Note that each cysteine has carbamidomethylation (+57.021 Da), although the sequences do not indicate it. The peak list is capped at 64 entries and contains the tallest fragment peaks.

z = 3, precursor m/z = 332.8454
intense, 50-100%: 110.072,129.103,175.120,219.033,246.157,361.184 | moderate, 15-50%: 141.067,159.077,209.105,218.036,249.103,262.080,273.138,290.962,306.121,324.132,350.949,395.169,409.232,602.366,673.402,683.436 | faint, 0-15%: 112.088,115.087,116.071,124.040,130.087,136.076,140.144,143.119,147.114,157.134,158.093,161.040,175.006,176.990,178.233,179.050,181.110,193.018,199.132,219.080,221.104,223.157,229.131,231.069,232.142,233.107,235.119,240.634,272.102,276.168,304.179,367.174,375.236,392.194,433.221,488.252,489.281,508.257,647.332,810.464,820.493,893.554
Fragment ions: {"175.120": "y1 +R", "246.157": "y2 +A", "361.184": "y3 +D", "489.281": "y4 +K", "602.366": "y5 +L", "673.402": "y6 +A", "810.464": "y7 +H", "324.132": "b3 +GEH", "395.169": "b4 +A", "508.257": "b5 +L", "158.093": "y1-17", "229.131": "y2-17", "306.121": "b3-18", "159.077": "a2", "367.174": "a4", "181.110": "int. HA-28", "209.105": "int. HA", "110.072": "imm H", "112.088": "imm R-17"}
Peptide candidates:
  GEHALKDAR (80%)
  GEHAIKDAR (20%)
Leucine and isoleucine cannot be told apart here.

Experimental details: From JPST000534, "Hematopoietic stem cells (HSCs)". The specimen is from Mus musculus. Recorded for this sample: material: hematopoietic stem cells. Cleavage enzyme: trypsin. The mass spectrometer was Orbitrap Fusion Lumos.